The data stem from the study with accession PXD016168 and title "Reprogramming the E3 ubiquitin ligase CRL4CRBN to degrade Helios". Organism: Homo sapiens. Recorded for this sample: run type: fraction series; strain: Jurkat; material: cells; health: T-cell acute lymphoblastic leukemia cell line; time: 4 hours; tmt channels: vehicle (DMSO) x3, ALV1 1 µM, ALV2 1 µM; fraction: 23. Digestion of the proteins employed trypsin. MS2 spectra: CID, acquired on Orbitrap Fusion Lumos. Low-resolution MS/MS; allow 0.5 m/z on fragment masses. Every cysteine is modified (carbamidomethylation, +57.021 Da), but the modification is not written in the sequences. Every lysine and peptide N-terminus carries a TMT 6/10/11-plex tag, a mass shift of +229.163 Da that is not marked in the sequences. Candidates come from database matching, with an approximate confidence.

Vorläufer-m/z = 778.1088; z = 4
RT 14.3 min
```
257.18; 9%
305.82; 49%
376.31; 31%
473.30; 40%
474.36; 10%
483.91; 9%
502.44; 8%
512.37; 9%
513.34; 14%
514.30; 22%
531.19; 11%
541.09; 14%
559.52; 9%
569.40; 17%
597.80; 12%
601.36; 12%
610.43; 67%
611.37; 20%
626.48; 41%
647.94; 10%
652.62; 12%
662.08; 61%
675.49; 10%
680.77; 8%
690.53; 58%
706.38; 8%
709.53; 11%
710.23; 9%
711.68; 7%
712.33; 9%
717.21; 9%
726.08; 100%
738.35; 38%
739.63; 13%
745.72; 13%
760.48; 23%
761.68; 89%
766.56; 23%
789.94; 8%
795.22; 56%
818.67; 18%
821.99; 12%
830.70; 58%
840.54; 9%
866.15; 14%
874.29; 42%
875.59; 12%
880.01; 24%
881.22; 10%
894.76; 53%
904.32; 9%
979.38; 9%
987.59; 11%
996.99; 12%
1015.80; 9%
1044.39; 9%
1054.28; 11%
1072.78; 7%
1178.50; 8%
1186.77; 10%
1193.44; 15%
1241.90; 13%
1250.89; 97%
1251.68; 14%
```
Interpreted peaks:
| m/z | ion |
|---|---|
| 376.31 | y1 |
| 513.34 | y2 |
| 257.18 | y2^2+ |
| 610.43 | y3 |
| 305.82 | y3^2+ |
| 840.54 | y5 |
| 502.44 | y6^2+ |
| 559.52 | y7^2+ |
| 830.70 | y15^2+ |
| 866.15 | y16^2+ |
| 894.76 | y17^2+ |
| 1015.80 | y21^2+ |
| 1072.78 | y23^2+ |
| 1186.77 | y27^2+ |
| 880.01 | y29^3+ |
| 473.30 | b3 |
| 601.36 | b4 |
| 738.35 | b5 |
| 483.91 | b9^2+ |
| 512.37 | b10^2+ |
| 569.40 | b12^2+ |
| 597.80 | b13^2+ |
| 626.48 | b14^2+ |
| 662.08 | b15^2+ |
| 690.53 | b16^2+ |
| 726.08 | b17^2+ |
| 761.68 | b18^2+ |
| 789.94 | b19^2+ |
| 818.67 | b20^2+ |
| 875.59 | b22^2+ |
| 996.99 | b25^2+ |
| 1054.28 | b26^2+ |
| 1250.89 | b29^2+ |
| 1178.50 | y27-NH3^2+ |
| 709.53 | y11^2+ or y23-H2O^3+ |
| 766.56 | y13^2+ or y26-H2O^3+ |
| 474.36 | b3 13C |
| 611.37 | y3 13C |
Call: AGDQHGGGGGGGGGAGAAGGGGGGENYDDPHK, probability 99%
Mods: only the fixed ones; Chemical formula: C120[13C]8H191N41[15N]2O48; Mass error: +0.8 ppm; Intensity explained: 74%; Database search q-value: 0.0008; Taxon: Homo sapiens; Termini: one end was not made by the enzyme; Order not fixed by the main ion series: A1-D3, G23-E25